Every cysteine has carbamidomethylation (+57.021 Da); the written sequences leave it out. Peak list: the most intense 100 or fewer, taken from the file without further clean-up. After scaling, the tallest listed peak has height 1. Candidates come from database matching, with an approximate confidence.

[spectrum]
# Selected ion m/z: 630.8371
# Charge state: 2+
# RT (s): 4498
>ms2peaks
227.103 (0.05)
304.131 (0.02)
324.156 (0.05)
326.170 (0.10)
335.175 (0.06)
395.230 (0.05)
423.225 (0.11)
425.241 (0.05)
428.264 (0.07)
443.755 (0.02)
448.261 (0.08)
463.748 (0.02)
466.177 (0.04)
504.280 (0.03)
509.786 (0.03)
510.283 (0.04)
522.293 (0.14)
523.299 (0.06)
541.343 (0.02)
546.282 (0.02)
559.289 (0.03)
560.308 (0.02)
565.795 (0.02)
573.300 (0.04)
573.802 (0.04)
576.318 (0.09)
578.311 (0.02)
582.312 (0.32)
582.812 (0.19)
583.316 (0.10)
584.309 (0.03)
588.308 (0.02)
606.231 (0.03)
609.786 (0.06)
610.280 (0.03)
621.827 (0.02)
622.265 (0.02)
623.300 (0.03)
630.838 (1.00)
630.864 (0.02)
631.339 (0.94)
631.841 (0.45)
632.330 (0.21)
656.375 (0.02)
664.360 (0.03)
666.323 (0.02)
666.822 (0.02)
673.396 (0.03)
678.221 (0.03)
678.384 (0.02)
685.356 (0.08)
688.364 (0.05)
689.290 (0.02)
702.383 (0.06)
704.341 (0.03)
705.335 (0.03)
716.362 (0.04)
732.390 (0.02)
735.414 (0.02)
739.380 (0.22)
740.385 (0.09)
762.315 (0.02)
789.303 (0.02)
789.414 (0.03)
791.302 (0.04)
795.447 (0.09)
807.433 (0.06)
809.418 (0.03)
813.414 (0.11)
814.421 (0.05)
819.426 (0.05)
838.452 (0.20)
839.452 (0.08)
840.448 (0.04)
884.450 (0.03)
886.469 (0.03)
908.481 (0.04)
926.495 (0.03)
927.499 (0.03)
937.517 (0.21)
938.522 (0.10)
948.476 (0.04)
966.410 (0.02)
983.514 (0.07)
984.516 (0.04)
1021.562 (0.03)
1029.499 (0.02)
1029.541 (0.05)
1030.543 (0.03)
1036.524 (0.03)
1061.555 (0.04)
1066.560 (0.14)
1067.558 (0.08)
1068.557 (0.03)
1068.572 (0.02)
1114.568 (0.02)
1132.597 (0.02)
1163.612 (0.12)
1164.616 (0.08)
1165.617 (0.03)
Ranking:
#1 PPEVVYQLGMK	99%
Modified residues: none
Monoisotopic mass: 1259.6584 Da
Precursor mass error: +1.0 ppm
Explained intensity: 76%
Bond coverage: 10 of 10
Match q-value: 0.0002
Residues the ladder does not order: none
Identified fragments: 227.103 int. PE, 324.156 b3, 326.170 int. PEV, 335.175 y3, 395.230 a4, 423.225 b4, 425.241 int. PEVV, 448.261 y4, 504.280 b5-H2O, 522.293 b5, 523.299 b5 iso1, 559.289 y5-NH3, 573.300 y10-H2O(2+), 573.802 y10-H2O(2+) iso1, 576.318 y5, 582.312 y10(2+), 582.812 y10(2+) iso1, 583.316 y10(2+) iso2, 621.827 precursor-H2O(2+), 630.838 precursor(2+), 631.339 precursor(2+) iso1, 631.841 precursor(2+) iso2, 685.356 b6, 716.362 int. PEVVYQ, 739.380 y6, 740.385 y6 iso1, 813.414 b7, 814.421 b7 iso1, 838.452 y7, 839.452 y7 iso1, 840.448 y7 iso2, 908.481 b8-H2O, 926.495 b8, 927.499 b8 iso1, 937.517 y8, 938.522 y8 iso1, 983.514 b9, 984.516 b9 iso1, 1066.560 y9, 1067.558 y9 iso1, 1068.557 y9 iso2, 1114.568 b10, 1163.612 y10, 1164.616 y10 iso1, 1165.617 y10 iso2

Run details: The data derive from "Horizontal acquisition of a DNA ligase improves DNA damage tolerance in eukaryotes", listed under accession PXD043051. The sample was sourced from Adineta vaga. Recorded for this sample: material: whole animal soluble protein extract. Proteolytic enzyme: trypsin. What were the spectra measured on? timsTOF Pro.